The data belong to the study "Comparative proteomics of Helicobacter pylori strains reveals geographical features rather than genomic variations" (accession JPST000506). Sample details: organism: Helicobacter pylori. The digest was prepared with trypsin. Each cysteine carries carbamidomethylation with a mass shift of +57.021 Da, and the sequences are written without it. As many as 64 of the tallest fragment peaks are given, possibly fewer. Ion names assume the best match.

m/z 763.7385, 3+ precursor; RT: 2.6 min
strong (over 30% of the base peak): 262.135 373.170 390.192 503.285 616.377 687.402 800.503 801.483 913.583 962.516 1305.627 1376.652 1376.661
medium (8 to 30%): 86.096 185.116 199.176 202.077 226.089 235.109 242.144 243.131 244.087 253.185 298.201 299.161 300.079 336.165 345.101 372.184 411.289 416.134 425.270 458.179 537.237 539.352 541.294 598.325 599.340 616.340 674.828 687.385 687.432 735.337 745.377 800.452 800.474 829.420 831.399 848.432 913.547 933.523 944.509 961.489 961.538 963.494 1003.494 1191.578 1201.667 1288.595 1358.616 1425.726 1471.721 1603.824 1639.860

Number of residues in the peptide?
Number of residues: 21.

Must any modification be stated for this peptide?
Yes. To report: deamidation on N10.

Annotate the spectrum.
262.14 [y2 +DK] | 390.19 [y3 +Q] | 503.29 [y4 +L] | 616.38 [y5 +L] | 687.40 [y6 +A] | 800.47 [y7 +L] | 913.58 [y8 +L] | 537.24 [b5] | 735.34 [b7 +PT] | 848.43 [b8 +L] | 1191.58 [b11 +LN[Deamidated]D] | 1305.63 [b12 +N] | 1376.65 [b13 +A] | 745.38 [b14²⁺ +L] | 372.18 [y3-H2O] | 373.17 [y3-NH3] | 599.34 [y5-NH3] | 831.40 [b8-NH3] | 1288.60 [b12-NH3] | 1358.62 [b13-H2O] | 1471.72 [b14-H2O] | 86.10 [imm L/I]

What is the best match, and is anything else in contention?
SNTPHPTLLN[Deamidated]DNALLALLQDK - 90%; or SNTPHPTLLNDN[Deamidated]ALLALLQDK - 5%
Localization is not certain.